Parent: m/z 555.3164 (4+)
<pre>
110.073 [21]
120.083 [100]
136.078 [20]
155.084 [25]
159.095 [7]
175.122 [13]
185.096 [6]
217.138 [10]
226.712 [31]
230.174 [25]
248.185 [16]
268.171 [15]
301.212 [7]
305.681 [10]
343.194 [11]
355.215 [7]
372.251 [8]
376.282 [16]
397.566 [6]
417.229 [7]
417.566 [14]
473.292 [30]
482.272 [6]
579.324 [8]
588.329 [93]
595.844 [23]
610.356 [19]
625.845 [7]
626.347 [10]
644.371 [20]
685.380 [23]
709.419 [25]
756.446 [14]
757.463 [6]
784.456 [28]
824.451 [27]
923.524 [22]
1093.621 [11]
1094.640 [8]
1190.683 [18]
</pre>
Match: (tmt)-AATDPVFPPGIVDVHGIQR (very high)
Formula: C98[13C]4H161N26[15N]O28; Calculated monoisotopic mass: 2217.2109 Da; Mass error: +11.5 ppm; Share of listed intensity explained: 77%; Bond coverage: 14 of 18; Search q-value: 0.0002; Measured neutral mass: 2217.236 Da; Order not shown by the fragments: G10-I11, H15-Q18
Assignments: 110.073 (imm H); 120.083 (imm F); 155.084 (PG internal); 175.122 (y1); 230.174 (whole tag); 268.171 (PGI internal); 301.212 (b1); 305.681 (y5 2+); 355.215 (y6 2+); 372.251 (b2); 397.566 (y11 3+); 473.292 (b3); 482.272 (PGIVD internal); 579.324 (PPGIVD internal); 588.329 (b4); 595.844 (y11 2+); 610.356 (y5); 644.371 (y12 2+); 685.380 (b5); 709.419 (y6); 784.456 (b6); 824.451 (y7); 923.524 (y8); 1093.621 (y10); 1094.640 (y10 isotope); 1190.683 (y11)

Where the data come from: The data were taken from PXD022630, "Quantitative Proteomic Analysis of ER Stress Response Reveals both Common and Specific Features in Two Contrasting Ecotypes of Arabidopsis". Sample: Arabidopsis thaliana. Experimental condition: material: whole seedlings. The digesting enzyme was trypsin. Instrument: Q Exactive (fragmentation by HCD).